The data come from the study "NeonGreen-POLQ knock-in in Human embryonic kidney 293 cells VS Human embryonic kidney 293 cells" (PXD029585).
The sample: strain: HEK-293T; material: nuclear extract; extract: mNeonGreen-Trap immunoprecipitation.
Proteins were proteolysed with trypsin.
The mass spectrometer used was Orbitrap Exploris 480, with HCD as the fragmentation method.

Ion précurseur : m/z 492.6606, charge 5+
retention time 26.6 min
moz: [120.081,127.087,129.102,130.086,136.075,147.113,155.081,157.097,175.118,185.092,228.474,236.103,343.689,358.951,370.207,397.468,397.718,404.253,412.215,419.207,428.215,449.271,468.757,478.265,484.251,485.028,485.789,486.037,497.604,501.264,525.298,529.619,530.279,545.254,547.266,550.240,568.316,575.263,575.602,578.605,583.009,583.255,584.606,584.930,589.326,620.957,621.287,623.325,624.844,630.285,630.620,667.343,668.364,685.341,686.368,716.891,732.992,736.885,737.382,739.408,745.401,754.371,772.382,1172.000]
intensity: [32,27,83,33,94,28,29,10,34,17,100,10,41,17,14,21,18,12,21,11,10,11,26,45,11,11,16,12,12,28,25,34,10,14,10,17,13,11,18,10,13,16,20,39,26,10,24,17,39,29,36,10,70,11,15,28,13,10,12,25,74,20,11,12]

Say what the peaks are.
175.118 [y1 +R] | 130.086 [y3+++ +GR] | 589.326 [y5 +SN] | 686.368 [y6 +P] | 343.689 [y6++] | 412.215 [y7++ +H] | 468.757 [y8++ +I] | 525.298 [y9++ +I] | 624.844 [y11++ +AQ] | 668.364 [y12++ +S] | 716.891 [y13++ +P] | 478.265 [y13+++] | 745.401 [y14++ +G] | 529.619 [y15+++ +P] | 157.097 [b3++ +KPS] | 501.264 [b5 +ST] | 685.341 [b7 +PS] | 772.382 [b8 +S] | 736.885 [y14-NH3++] | 667.343 [b7-H2O] | 754.371 [b8-H2O] | 428.215 [b9-H2O++] | 737.382 [y14-NH3++ 13C]

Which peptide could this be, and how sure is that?
KPSSTPSSTPGPSAQIIHPSNGRR
Match confidence: 0.99

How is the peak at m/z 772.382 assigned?
The signal at m/z 772.382 corresponds to b8, namely the first 8 residues (KPSSTPSS), charge 1+.